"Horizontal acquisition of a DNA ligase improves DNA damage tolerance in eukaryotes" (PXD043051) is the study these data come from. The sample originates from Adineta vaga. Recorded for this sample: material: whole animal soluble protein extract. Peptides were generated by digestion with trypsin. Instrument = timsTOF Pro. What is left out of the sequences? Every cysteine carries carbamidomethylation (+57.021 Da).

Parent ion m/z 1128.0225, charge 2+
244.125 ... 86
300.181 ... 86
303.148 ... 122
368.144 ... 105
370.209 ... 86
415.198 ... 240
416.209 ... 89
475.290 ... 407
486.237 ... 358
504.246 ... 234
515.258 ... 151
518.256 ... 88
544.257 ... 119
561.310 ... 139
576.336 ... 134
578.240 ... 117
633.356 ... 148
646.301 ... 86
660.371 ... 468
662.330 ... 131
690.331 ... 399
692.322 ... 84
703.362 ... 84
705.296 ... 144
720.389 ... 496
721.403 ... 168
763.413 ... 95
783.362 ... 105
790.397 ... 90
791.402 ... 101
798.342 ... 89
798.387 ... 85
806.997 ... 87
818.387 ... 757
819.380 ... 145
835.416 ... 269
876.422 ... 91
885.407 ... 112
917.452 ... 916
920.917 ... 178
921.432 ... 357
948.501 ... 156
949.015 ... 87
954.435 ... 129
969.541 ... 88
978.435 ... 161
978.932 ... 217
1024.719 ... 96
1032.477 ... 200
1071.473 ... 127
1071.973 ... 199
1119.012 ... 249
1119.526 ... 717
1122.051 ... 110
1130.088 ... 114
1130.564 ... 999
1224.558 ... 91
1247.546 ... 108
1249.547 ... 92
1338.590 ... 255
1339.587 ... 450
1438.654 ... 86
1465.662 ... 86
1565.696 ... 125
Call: IWDAGFQVDCDLDSGTTLNK
How sure: 99%
Modifications: only the fixed ones
Mass error: +4.1 ppm
Share of listed intensity explained: 49%
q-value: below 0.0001
Neutral mass: 2254.030 Da
Order taken from the database: G5-F6, C10-D11, T17-K20
Peaks accounted for:
- y4, 475.290
- y5 +T, 576.336
- y6 +G, 633.356
- y7 +S, 720.389
- y8 +D, 835.416
- y9 +L, 948.501
- y12 +DCD, 1338.590
- y14 +QV, 1565.696
- y14^2, 783.362
- y16^2 +GF, 885.407
- y17^2 +A, 920.917
- y18^2 +D, 978.435
- y19^2 +W, 1071.473
- b3 +IWD, 415.198
- b4 +A, 486.237
- b6 +GF, 690.331
- b7 +Q, 818.387
- b8 +V, 917.452
- b9 +D, 1032.477
- y2-17, 244.125
- y7-17, 703.362
- a6, 662.330
- precursor-18^2, 1119.012
- y18^2 isotope, 978.932
- y19^2 isotope, 1071.973